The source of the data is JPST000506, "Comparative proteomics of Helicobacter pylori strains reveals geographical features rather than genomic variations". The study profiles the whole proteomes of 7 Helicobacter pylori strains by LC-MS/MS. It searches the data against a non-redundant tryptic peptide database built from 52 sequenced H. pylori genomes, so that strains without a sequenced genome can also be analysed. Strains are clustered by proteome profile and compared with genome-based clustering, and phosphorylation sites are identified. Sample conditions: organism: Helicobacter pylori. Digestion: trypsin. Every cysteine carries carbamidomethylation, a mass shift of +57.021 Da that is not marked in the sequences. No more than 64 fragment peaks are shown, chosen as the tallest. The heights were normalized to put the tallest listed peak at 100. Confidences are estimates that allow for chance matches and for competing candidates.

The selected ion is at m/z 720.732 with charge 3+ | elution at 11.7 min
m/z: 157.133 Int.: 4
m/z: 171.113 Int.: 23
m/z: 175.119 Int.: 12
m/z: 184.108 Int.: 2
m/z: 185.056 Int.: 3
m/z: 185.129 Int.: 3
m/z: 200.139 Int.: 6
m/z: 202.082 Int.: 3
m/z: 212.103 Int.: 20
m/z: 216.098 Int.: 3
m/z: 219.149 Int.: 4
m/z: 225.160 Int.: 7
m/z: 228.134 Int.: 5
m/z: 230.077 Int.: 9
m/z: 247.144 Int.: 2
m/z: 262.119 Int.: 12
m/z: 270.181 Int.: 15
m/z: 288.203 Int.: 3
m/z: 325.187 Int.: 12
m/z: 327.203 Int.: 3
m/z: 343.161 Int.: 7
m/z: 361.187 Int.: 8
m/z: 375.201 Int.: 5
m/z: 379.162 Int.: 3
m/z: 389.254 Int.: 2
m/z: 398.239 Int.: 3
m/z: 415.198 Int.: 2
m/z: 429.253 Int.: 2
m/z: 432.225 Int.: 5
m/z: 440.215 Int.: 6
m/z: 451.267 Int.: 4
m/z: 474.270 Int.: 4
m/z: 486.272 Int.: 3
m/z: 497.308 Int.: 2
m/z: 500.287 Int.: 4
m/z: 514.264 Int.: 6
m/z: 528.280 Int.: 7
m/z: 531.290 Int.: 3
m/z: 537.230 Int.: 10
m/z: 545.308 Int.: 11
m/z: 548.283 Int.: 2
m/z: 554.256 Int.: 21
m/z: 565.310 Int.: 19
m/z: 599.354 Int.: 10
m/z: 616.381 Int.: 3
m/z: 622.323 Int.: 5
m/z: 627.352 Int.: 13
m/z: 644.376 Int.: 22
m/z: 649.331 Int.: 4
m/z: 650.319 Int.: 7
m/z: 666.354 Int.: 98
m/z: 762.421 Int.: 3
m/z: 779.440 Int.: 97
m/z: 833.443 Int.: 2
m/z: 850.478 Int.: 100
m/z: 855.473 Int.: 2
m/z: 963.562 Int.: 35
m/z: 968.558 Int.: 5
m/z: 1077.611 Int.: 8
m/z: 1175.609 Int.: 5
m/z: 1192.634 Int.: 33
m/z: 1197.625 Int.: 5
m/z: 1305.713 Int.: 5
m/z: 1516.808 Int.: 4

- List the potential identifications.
  VAVFNLPDLNNLAITNYIR
ID confidence: very strong, 99%

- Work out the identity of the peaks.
  m/z 157.133: LA-CO internal
m/z 171.113: b2
m/z 175.119: y1
m/z 185.129: LA internal
m/z 200.139: NL-CO internal
m/z 216.098: TN internal
m/z 219.149: VF-CO internal
m/z 228.134: NL internal
m/z 247.144: VF internal
m/z 262.119: FN internal
m/z 270.181: b3
m/z 288.203: y2
m/z 325.187: NLP internal
m/z 343.161: DLN internal
m/z 361.187: VFN internal
m/z 375.201: FNL internal
m/z 379.162: TNY internal
m/z 432.225: AVFN internal
m/z 440.215: NLPD internal
m/z 451.267: y3
m/z 474.270: VFNL internal
m/z 514.264: b5-NH3
m/z 531.290: b5
m/z 548.283: y4-NH3
m/z 554.256: PDLNN internal
m/z 565.310: y4
m/z 616.381: a6
m/z 627.352: b6-NH3
m/z 644.376: b6
m/z 649.331: y5-NH3
m/z 666.354: y5
m/z 762.421: y6-NH3
m/z 779.440: y6
m/z 850.478: y7
m/z 963.562: y8
m/z 1077.611: y9
m/z 1197.625: b11
m/z 1516.808: y13

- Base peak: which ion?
  That peak, m/z 850.478, is y7: the last 7 residues (AITNYIR), charge 1+.

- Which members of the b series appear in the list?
  b2, b3, b5, b6 and b11.

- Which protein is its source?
  CagA (cagA, Q8KZI1, Helicobacter pylori), residues 534 to 552.

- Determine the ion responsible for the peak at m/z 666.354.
  m/z 666.354 is labelled y5, which refers to the last 5 residues (TNYIR), charge 1+.